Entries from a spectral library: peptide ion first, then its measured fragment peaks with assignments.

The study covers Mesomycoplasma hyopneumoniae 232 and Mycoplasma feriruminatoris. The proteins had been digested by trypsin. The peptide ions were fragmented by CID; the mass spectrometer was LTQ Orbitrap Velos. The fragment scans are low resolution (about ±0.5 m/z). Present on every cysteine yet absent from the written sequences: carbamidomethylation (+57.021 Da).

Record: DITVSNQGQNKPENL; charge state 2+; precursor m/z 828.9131
714.61 , 100.0 y6
472.28 , 83.9 y4
899.49 , 81.9 y8
1228.74 , 81.8 y11
1185.66 , 79.0 b11
763.62 , 69.5 b14++
715.48 , 59.5 y6 isotope
1186.73 , 50.8 b11 isotope
1229.78 , 50.2 y11 isotope
600.40 , 41.2 y5
706.12 , 39.4
915.42 , 37.6
758.49 , 35.1 b7
755.57 , 34.6
697.62 , 33.9
411.25 , 32.2 b4-H2O
754.74 , 29.1
312.16 , 28.5 b3-H2O
1141.62 , 28.0 y10
757.60 , 27.2
664.65 , 27.0 y12++
900.59 , 26.6 y8 isotope
707.08 , 23.7
740.52 , 22.9
741.55 , 22.2
943.59 , 21.6 b9
473.31 , 21.2 y4 isotope
764.53 , 21.1
797.69 , 20.7
1168.60 , 20.6 b11-NH3
747.15 , 19.9
1057.49 , 19.4 b10
794.27 , 18.9
746.21 , 18.8
655.59 , 18.5
1211.74 , 17.5
1411.82 , 17.1 b13
698.48 , 17.1
1142.69 , 17.0 y10 isotope
341.23 , 15.9
1010.66 , 15.6
1027.62 , 15.5 y9
789.60 , 14.9
1058.56 , 14.7 b10 isotope
926.57 , 14.5 b9-NH3
957.58 , 14.3
601.41 , 14.0 y5 isotope
723.43 , 13.7
882.60 , 13.6
1098.72 , 13.5
330.11 , 13.4 b3
1412.73 , 13.2 b13 isotope
455.26 , 12.6 y4-NH3
583.33 , 12.6 y5-NH3
429.24 , 12.3 b4
1040.59 , 12.1 b10-NH3
649.27 , 12.0
1097.86 , 11.6
737.30 , 11.4
1017.25 , 11.0
759.48 , 11.0 b7 isotope
688.67 , 10.9
738.11 , 10.8
649.89 , 10.7
Estimated confidence: 99%

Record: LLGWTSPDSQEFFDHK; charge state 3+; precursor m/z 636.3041
841.15 , 100.0 y14++
719.59 , 26.5 y12++
841.96 , 24.1
668.97 , 8.1 y11++
812.59 , 7.1
832.13 , 6.7 y14-H2O++
720.36 , 5.6
897.70 , 4.4 y15++
602.11 , 4.4
227.17 , 3.4 b2
442.31 , 3.0 a4
199.14 , 2.9 a2
833.04 , 2.4
813.44 , 2.0
555.10 , 1.8
898.53 , 1.5
710.58 , 1.5
598.77 , 1.4
284.11 , 1.4
470.34 , 1.3 b4
519.18 , 1.3
822.58 , 1.3
1249.65 , 1.2 y10
823.64 , 1.2
602.72 , 1.0
Estimated confidence: 99%

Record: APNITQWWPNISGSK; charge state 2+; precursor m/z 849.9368
702.36 , 100.0 y7
888.47 , 59.2 y8
1074.55 , 47.9 y9
1303.69 , 24.8 y11
1304.63 , 20.4
889.49 , 19.9 y8 isotope
1202.61 , 19.8 y10
703.35 , 18.9 y7 isotope
997.51 , 18.7 b8
811.33 , 17.7 b7
1075.60 , 16.4 y9 isotope
980.53 , 12.3 b8-NH3
814.55 , 11.2 y14++
1061.21 , 10.6
378.24 , 10.1 y4 or b4-H2O
625.31 , 8.6 b6
1185.66 , 8.1 y10-NH3
812.32 , 7.9 b7 isotope
998.52 , 7.6 b8 isotope
1028.17 , 7.1
1203.67 , 6.9 y10 isotope
396.14 , 6.7 b4
1062.09 , 6.6
794.44 , 6.6 b7-NH3
1037.74 , 6.4
979.55 , 5.8 b8-H2O
325.23 , 5.2
793.54 , 5.2 b7-H2O
1321.68 , 5.2 b11
806.53 , 5.0
368.27 , 5.0 a4
783.45 , 4.8 a7
776.43 , 4.8
607.33 , 4.6 b6-H2O
969.60 , 4.6 a8
1186.62 , 4.5 y10-NH3 isotope
816.89 , 4.4
952.53 , 4.4
605.43 , 4.4 y6
868.58 , 4.3
984.34 , 4.2
962.49 , 4.2
805.59 , 4.2
740.46 , 4.2
479.24 , 4.0 b5-H2O
1416.78 , 4.0 y12
981.43 , 4.0 b8-NH3 isotope
870.43 , 4.0 y8-H2O
554.34 , 3.6
1322.73 , 3.5 b11 isotope
782.61 , 3.5
685.32 , 3.4 y7-NH3
590.39 , 3.4
871.54 , 3.3
768.54 , 3.3
777.39 , 3.3
926.40 , 3.2
1286.83 , 3.2
1530.81 , 3.2 y13
807.43 , 3.1
927.64 , 3.1
1105.69 , 3.1
976.66 , 3.0
626.41 , 2.9 b6 isotope
Estimated confidence: 99%

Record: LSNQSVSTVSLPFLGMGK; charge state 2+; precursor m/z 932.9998
749.38 , 100.0 y7
949.50 , 68.1 y9
1236.66 , 66.4 y12
1237.71 , 34.0 y12 isotope
1048.53 , 32.9 y10
862.45 , 31.6 y8
750.41 , 28.6 y7 isotope
950.54 , 26.9 y9 isotope
898.44 , 20.7 b9-H2O
1149.64 , 19.2 y11
863.44 , 18.5 y8 isotope
899.54 , 15.7
881.47 , 14.0
880.38 , 13.3
1071.13 , 13.0
505.22 , 12.6 y5
1422.87 , 11.5 y14
1049.57 , 11.3 y10 isotope
1080.52 , 11.2
900.48 , 10.1
897.24 , 9.9
1070.29 , 9.7
392.17 , 9.6 y4
1335.82 , 9.4 y13
861.36 , 9.4
1150.58 , 8.8 y11 isotope
1081.51 , 8.8
818.48 , 8.4
901.58 , 8.3
731.40 , 8.1 y7-H2O
793.12 , 7.9
888.49 , 7.8 a9
869.90 , 7.8
852.76 , 7.7
1200.55 , 7.7
884.76 , 7.3
1128.06 , 7.3
1060.77 , 7.3
1423.74 , 7.2 y14 isotope
1099.64 , 6.9 b11-NH3
967.50 , 6.4
1098.67 , 6.4 b11-H2O
1215.56 , 6.4
825.05 , 6.4
1229.40 , 6.3
1076.37 , 6.2
782.40 , 6.2
1117.70 , 6.1
1055.11 , 6.1
611.31 , 6.0 b6-H2O
1116.51 , 5.8 b11
1109.23 , 5.7
968.53 , 5.5
1519.97 , 5.4
966.27 , 5.2
889.64 , 5.2
845.26 , 5.1
868.62 , 5.1
882.35 , 5.1
883.81 , 5.1
998.14 , 5.1
838.79 , 5.0
1092.89 , 4.9
855.57 , 4.9
Estimated confidence: 99%

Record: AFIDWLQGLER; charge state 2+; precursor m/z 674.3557
602.39 , 100.0 y5
474.29 , 92.5 y4
715.51 , 73.8 y6
1016.55 , 60.7 y8
633.31 , 45.9 b5
565.49 , 41.1 y9++
1017.59 , 41.0 y8 isotope
901.61 , 37.7 y7
716.49 , 36.4 y6 isotope
746.39 , 32.8 b6
874.66 , 25.9
475.33 , 23.5 y4 isotope
603.36 , 22.9 y5 isotope
304.23 , 19.4 y2 or a3
219.07 , 18.5 b2
902.48 , 18.5 y7 isotope
875.54 , 17.7
747.48 , 17.6 b6 isotope
1129.75 , 16.5 y9
1044.62 , 14.2 b9
585.21 , 13.9
332.16 , 12.6 b3
630.49 , 12.6
634.40 , 12.6 b5 isotope
447.16 , 11.7 b4
857.51 , 11.5 b7-NH3
520.23 , 10.3
1130.75 , 9.8 y9 isotope
1045.71 , 9.8 b9 isotope
556.89 , 9.7
828.00 , 9.7
584.06 , 9.7
588.13 , 9.7
718.43 , 8.7 a6
1018.52 , 8.6
605.35 , 8.3 a5
639.36 , 8.2
1173.67 , 7.9 b10
813.33 , 7.8
647.66 , 7.6
644.07 , 7.3
417.20 , 7.1 y3
457.55 , 6.8
642.22 , 6.7
999.59 , 6.7 y8-NH3
473.25 , 6.6
701.53 , 6.4
856.69 , 6.4
448.22 , 6.3
643.11 , 6.1
742.86 , 6.0
645.64 , 6.0
717.46 , 5.9
728.48 , 5.7 b6-H2O
850.48 , 5.7
826.73 , 5.4
621.99 , 5.4
628.96 , 5.4
524.24 , 5.3
562.43 , 5.2
558.60 , 5.1
451.07 , 5.1
680.39 , 5.1
451.76 , 5.0
Estimated confidence: 99%